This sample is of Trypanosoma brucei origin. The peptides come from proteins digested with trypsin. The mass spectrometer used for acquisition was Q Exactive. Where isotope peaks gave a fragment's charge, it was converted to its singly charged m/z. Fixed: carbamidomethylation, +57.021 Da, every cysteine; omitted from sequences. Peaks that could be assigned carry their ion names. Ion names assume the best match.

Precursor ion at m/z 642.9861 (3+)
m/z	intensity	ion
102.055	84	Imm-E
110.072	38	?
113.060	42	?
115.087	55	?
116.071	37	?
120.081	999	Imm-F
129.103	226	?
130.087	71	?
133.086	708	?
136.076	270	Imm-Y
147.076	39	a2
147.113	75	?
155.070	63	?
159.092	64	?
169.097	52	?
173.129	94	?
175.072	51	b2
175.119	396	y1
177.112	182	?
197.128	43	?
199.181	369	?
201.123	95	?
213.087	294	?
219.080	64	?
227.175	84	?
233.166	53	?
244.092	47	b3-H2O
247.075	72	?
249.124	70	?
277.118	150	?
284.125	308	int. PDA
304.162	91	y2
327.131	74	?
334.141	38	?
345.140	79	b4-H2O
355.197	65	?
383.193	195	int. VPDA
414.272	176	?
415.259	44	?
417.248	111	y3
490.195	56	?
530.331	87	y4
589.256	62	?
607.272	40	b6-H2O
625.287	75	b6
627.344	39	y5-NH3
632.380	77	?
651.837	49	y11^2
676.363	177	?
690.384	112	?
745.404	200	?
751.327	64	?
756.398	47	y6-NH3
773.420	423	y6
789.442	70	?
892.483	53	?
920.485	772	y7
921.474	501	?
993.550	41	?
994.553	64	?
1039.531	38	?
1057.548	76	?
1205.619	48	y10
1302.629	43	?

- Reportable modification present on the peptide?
  No modification to report.

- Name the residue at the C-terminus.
  Arginine [R].

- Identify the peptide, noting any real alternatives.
  - SSSTYVPDAVFENLIER (prob. 99%)

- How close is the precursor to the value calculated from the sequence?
  Using the theoretical m/z of 642.9863, one obtains an error of -0.3 ppm.

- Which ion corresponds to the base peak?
  Identity of m/z 120.081: Imm-F - the immonium ion of phenylalanine.